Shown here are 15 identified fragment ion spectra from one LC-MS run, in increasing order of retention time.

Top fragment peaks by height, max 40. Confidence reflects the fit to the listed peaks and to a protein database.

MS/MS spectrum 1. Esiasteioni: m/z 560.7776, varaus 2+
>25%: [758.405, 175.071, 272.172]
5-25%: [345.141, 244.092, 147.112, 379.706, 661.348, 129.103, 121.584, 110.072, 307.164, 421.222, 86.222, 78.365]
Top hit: SSSTPTPTQSK [90%]
Formula: C45H77N13O20
Observed mass: 1119.541 Da
Peak annotations:
758.405 → y7+
175.071 → b2+
345.141 → b4-H2O+
244.092 → b3-H2O+
147.112 → y1+
379.706 → y7++
661.348 → y6+
129.103 → y1-H2O+
421.222 → y8-H2O++

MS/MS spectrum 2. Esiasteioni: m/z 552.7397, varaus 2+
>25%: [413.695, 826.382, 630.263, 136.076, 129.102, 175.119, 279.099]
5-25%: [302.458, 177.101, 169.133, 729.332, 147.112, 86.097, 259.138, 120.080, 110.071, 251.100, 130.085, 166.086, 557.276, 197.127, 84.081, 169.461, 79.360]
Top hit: YDPVGHC(+57.02)EK [90%]
Formula: C47H69N13O16S
Observed mass: 1103.465 Da
Peak annotations:
413.695 → y7++
826.382 → y7+
630.263 → y5+
136.076 → imm. Y
129.102 → y1-H2O+
279.099 → b2+
169.133 → PV-CO internal
729.332 → y6+
147.112 → y1+
110.071 → imm. H
251.100 → a2+
130.085 → y1-NH3+
197.127 → PV internal
84.081 → imm. K-NH3

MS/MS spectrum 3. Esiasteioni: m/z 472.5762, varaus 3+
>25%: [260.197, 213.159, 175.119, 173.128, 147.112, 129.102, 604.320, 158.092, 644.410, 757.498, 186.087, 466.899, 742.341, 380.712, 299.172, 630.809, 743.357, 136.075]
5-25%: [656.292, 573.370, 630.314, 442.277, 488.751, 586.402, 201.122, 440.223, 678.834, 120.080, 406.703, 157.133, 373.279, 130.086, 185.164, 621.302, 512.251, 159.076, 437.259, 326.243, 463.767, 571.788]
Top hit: RGPETDRPNFAR [99%]
Formula: C59H94N22O19
Observed mass: 1414.707 Da
Peak annotations:
175.119 → y1+
604.320 → y5+
158.092 → y1-NH3+
466.899 → precursor-NH3+++
380.712 → y6++
656.292 → b6+
630.314 → y11++
488.751 → y8++
440.223 → b4+
120.080 → imm. F
406.703 → b7++
621.302 → b11++
512.251 → b9++

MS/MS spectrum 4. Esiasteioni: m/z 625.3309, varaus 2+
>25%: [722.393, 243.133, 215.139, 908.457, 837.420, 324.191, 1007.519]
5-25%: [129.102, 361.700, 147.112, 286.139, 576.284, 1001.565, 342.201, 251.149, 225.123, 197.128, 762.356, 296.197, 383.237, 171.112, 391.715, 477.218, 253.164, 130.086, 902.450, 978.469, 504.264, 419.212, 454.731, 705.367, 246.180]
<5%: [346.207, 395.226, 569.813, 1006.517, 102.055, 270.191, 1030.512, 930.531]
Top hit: ELVADPNQHVK [99%]
Formula: C54H88N16O18
Observed mass: 1248.647 Da
Peak annotations:
722.393 → y6+
243.133 → b2+
215.139 → a2+
908.457 → y8+
837.420 → y7+
324.191 → b3-H2O+
1007.519 → y9+
129.102 → y1-H2O+
361.700 → y6++
147.112 → y1+
286.139 → VAD internal
576.284 → PNQHV internal
342.201 → b3+
225.123 → b2-H2O+
383.237 → y3+
171.112 → VA internal
477.218 → PNQH internal
130.086 → y1-NH3+
504.264 → y9++
419.212 → y7++
454.731 → y8++
705.367 → y6-NH3+
246.180 → y2+
395.226 → b4-H2O+
102.055 → a1+

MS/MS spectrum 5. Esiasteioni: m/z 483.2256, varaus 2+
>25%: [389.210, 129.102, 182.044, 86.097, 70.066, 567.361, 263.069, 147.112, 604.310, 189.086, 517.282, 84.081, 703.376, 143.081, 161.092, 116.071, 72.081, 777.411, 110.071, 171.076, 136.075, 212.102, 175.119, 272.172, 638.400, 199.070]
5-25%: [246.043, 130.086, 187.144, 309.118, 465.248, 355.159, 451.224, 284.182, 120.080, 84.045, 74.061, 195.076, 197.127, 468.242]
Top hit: DM(+15.99)VSPC(+57.02)IK [99%]
Formula: C39H68N10O14S2
Observed mass: 964.437 Da
Peak annotations:
129.102 → y1-H2O+
86.097 → imm. L/I
70.066 → imm. P
263.069 → b2+
147.112 → y1+
604.310 → y5+
517.282 → y4+
84.081 → imm. K-NH3
703.376 → y6+
72.081 → imm. V
199.070 → b2-CH4SO+
130.086 → y1-NH3+
451.224 → precursor-CH4SO++

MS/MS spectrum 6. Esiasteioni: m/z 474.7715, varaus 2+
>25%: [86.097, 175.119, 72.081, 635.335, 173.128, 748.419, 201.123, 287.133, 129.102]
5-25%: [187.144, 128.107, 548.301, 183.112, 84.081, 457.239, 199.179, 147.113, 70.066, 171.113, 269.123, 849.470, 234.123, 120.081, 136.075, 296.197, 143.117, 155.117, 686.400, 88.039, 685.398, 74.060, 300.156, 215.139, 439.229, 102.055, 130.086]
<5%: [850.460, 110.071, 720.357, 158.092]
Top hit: VTLSSSNLK [99%]
Formula: C40H73N11O15
Observed mass: 947.528 Da
Peak annotations:
86.097 → imm. L/I
72.081 → imm. V
635.335 → y6+
173.128 → a2+
748.419 → y7+
201.123 → b2+
129.102 → y1-H2O+
187.144 → TL-CO internal
548.301 → y5+
183.112 → b2-H2O+
84.081 → imm. K-NH3
147.113 → y1+
849.470 → y8+
296.197 → b3-H2O+
74.060 → imm. T
215.139 → TL internal
130.086 → y1-NH3+

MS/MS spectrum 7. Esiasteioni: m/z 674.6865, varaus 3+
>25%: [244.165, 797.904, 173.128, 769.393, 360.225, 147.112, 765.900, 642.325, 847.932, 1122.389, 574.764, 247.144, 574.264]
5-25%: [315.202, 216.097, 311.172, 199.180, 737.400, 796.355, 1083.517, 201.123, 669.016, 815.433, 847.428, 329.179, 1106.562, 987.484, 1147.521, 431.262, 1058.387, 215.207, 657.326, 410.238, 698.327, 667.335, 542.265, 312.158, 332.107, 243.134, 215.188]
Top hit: QSLVGPPESM(+15.99)REHVVAAAK [90%]
Formula: C86H144N26O28S
Observed mass: 2021.038 Da
Peak annotations:
797.904 → y15++
769.393 → y14++
360.225 → y4+
147.112 → y1+
765.900 → y15-CH4SO++
216.097 → b2+
311.172 → b3-H2O+
201.123 → y2-NH3+
669.016 → precursor-NH3+++
815.433 → y16-CH4SO++
847.428 → y16++
329.179 → b3+
410.238 → b4-H2O+
312.158 → b3-NH3+

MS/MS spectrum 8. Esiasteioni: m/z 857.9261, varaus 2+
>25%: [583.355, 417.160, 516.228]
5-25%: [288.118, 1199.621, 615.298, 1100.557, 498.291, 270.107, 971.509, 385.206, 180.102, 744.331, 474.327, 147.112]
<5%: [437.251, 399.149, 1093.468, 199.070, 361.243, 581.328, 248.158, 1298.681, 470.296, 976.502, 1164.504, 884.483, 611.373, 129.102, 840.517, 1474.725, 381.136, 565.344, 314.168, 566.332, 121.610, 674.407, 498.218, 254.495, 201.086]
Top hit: (+42.01)-SSAEVVESSVDPPNKK [99%]
Formula: C72H119N19O29
Observed mass: 1713.838 Da
Peak annotations:
583.355 → y5+
417.160 → b4+
516.228 → b5+
288.118 → b3+
1199.621 → y11+
615.298 → b6+
1100.557 → y10+
270.107 → b3-H2O+
971.509 → y9+
744.331 → b7+
147.112 → y1+
437.251 → PPNK internal
399.149 → b4-H2O+
199.070 → b2-H2O+
1298.681 → y12+
884.483 → y8+
129.102 → y1-H2O+
566.332 → y5-NH3+
498.218 → b5-H2O+
201.086 → AE internal

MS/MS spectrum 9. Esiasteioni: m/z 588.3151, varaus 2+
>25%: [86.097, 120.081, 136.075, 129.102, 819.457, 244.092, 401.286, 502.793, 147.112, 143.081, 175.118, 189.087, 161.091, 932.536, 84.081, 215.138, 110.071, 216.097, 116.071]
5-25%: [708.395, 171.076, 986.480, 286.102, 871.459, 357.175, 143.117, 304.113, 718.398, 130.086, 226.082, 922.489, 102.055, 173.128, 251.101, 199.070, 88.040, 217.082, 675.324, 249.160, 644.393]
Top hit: NELTSLNSGIK [90%]
Formula: C49H86N14O19
Observed mass: 1174.616 Da
Peak annotations:
86.097 → imm. L/I
129.102 → y1-H2O+
819.457 → y8+
244.092 → b2+
147.112 → y1+
932.536 → y9+
84.081 → imm. K-NH3
216.097 → a2+
357.175 → b3+
130.086 → y1-NH3+
226.082 → b2-H2O+
102.055 → imm. E
Further peaks fit a co-eluting peptide: STDYSLM(+15.99)ITK (2+, m/z 587.79): b2+ 189.087, b3+ 304.113, y6+ 708.395, y7+ 871.459, y8+ 986.480

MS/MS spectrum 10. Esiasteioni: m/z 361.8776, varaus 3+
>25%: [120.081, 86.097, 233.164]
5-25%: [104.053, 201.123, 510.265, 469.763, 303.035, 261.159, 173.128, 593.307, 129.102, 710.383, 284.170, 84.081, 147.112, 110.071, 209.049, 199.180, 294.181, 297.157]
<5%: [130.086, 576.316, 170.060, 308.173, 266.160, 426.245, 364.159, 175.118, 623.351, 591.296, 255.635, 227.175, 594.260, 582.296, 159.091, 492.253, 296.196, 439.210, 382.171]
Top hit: FLLSLPEHK [99%]
Formula: C52H82N12O13
Observed mass: 1082.611 Da
Peak annotations:
120.081 → imm. F
86.097 → imm. L/I
233.164 → a2+
201.123 → LS internal
510.265 → y4+
261.159 → b2+
173.128 → LS-CO internal
129.102 → y1-H2O+
710.383 → y6+
284.170 → y2+
84.081 → imm. K-NH3
147.112 → y1+
110.071 → imm. H
199.180 → LL-CO internal
130.086 → y1-NH3+
266.160 → y2-H2O+
364.159 → PEH internal
623.351 → y5+
255.635 → y4++
227.175 → LL internal
492.253 → y4-H2O+

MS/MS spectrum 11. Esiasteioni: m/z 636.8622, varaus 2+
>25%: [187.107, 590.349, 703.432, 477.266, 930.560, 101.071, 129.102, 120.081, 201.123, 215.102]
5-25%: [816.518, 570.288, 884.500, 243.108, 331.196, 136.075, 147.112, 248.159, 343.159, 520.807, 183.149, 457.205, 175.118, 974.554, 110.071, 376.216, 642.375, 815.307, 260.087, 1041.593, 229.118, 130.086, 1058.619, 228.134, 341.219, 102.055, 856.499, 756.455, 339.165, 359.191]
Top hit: DVQNLIITQTK [99%]
Formula: C55H97N15O19
Observed mass: 1271.710 Da
Peak annotations:
187.107 → a2+
590.349 → y5+
703.432 → y6+
477.266 → y4+
930.560 → y8+
101.071 → imm. Q
129.102 → y1-H2O+
215.102 → b2+
816.518 → y7+
570.288 → b5+
243.108 → QN internal
147.112 → y1+
248.159 → y2+
343.159 → b3+
520.807 → y9-H2O++
457.205 → b4+
376.216 → y3+
1041.593 → y9-NH3+
130.086 → y1-NH3+
1058.619 → y9+
228.134 → VQ internal
341.219 → NLI internal
359.191 → y3-NH3+

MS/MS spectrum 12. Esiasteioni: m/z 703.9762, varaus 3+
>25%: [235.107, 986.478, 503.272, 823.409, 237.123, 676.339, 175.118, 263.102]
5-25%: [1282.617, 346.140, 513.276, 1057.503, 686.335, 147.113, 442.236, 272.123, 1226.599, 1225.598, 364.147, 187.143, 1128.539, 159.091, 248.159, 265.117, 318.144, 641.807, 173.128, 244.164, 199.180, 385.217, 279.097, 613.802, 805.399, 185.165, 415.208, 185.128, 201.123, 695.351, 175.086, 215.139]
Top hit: DFTYDGEGPAAYFYAGHTK [99%]
Formula: C98H128N22O31
Observed mass: 2108.907 Da
Peak annotations:
235.107 → a2+
986.478 → y8+
823.409 → y7+
237.123 → TY-CO internal
676.339 → y6+
263.102 → b2+
1282.617 → y12+
346.140 → b3-H2O+
513.276 → y5+
1057.503 → y9+
147.113 → y1+
442.236 → y4+
1226.599 → y11+ isotope
1225.598 → y11+
364.147 → b3+
1128.539 → y10+
248.159 → y2+
265.117 → TY internal
641.807 → y12++
385.217 → y3+
279.097 → YD internal
805.399 → y7-H2O+

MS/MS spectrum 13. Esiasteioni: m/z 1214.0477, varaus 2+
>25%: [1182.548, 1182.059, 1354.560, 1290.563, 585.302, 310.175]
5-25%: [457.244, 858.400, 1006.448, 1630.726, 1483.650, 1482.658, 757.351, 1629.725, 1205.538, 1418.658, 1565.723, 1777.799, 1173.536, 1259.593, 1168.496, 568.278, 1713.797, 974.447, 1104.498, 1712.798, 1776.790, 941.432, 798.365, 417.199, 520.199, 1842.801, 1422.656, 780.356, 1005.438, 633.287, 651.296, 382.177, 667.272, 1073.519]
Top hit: LSTDSFFFKGEYM(+15.99)TGDQFYK [99%]
Formula: C113H155N23O35S
Observed mass: 2426.081 Da
Peak annotations:
1354.560 → y11+
1290.563 → y11-CH4SO+
585.302 → y4+
310.175 → y2+
457.244 → y3+
858.400 → y7+
1630.726 → y13+ isotope
1483.650 → y12+ isotope
1482.658 → y12+
757.351 → y6+
1629.725 → y13+
1205.538 → precursor-NH3++
1418.658 → y12-CH4SO+
1565.723 → y13-CH4SO+
1777.799 → y14+ isotope
1259.593 → b11+
1168.496 → y9+
568.278 → y4-NH3+
1713.797 → y14-CH4SO+ isotope
1104.498 → y9-CH4SO+
1712.798 → y14-CH4SO+
1776.790 → y14+
941.432 → y8-CH4SO+
798.365 → b7+
417.199 → b4+
1842.801 → b16+
1422.656 → b12+
780.356 → b7-H2O+
1005.438 → y8+
633.287 → b6-H2O+
651.296 → b6+
382.177 → SFF internal

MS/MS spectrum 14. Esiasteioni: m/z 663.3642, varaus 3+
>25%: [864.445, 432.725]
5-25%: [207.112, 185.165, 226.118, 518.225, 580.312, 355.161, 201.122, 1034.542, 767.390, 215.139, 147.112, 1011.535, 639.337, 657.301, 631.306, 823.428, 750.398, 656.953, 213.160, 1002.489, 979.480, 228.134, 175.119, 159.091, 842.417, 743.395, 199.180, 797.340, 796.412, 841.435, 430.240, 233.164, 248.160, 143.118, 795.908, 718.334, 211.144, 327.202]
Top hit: VINLDQASLGIPQEYLSK [99%]
Formula: C89H146N22O29
Observed mass: 1987.071 Da
Peak annotations:
864.445 → y7+
432.725 → y7++
185.165 → a2+
226.118 → PQ internal
518.225 → PQEY internal
355.161 → PQE internal
201.122 → SL internal
1034.542 → y9+
767.390 → y6+
147.112 → y1+
1011.535 → b10+
639.337 → y5+
631.306 → PQEYL internal
823.428 → b8-H2O+
213.160 → b2+
228.134 → IN internal
841.435 → b8+
718.334 → PQEYLS internal
211.144 → IP internal
327.202 → b3+

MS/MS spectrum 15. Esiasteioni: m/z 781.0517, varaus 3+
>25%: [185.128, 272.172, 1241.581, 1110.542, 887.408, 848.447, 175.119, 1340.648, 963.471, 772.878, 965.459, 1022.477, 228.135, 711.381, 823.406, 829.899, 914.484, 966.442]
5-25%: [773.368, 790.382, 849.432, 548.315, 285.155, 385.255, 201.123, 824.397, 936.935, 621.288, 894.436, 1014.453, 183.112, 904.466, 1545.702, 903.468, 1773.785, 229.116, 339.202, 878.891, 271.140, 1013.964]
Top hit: IALNGVDNGFVMFDHYYIPR [99%]
Formula: C109H157N27O29S
Observed mass: 2340.133 Da
Peak annotations:
185.128 → b2+
272.172 → y2+
1241.581 → y9+
1110.542 → y8+
887.408 → y14++
848.447 → y6+
175.119 → y1+
1340.648 → y10+
963.471 → y7+
772.878 → y12++
965.459 → y16++
1022.477 → y17++
228.135 → LN internal
711.381 → y5+
829.899 → y13++
548.315 → y4+
285.155 → LNG internal
385.255 → y3+
936.935 → y15++
621.288 → y9++
1773.785 → y14+
878.891 → y14-NH3++
271.140 → NGV internal
1013.964 → y17-NH3++

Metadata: The sample originates from Nasonia vitripennis. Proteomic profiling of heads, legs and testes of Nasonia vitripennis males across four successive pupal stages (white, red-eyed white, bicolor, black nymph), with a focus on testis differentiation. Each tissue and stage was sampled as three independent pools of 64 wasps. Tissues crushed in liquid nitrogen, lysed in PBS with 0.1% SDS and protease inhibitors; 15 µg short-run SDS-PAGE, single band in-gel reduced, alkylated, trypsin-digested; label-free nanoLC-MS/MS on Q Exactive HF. The proteins underwent trypsin digestion. Note that the instrument was Q Exactive HF.